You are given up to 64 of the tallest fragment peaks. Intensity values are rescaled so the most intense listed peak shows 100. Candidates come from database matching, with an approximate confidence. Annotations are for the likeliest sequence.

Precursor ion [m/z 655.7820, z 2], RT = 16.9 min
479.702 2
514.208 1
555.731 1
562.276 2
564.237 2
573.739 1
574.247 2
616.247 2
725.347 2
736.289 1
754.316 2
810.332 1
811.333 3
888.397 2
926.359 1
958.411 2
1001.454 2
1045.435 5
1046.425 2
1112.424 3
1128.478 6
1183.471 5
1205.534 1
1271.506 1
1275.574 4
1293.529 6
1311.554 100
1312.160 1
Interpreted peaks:
ion	m/z
b6	616.25
b8	810.33
b7-NH3	736.29
b10-NH3^2	514.21
b11-NH3	1128.48
b11-H2O^2	564.24
Peptide call: KAADDDHGFSTF
Est. probability: 55%
Measured neutral mass: 1309.549 Da

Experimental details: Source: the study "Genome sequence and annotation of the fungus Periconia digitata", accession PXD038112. Source species: Periconia digitata. Experimental condition: strain: Y3 (CNCM I-4278); material: mycelium. The digesting enzyme was trypsin. Acquisition instrument: timsTOF Pro.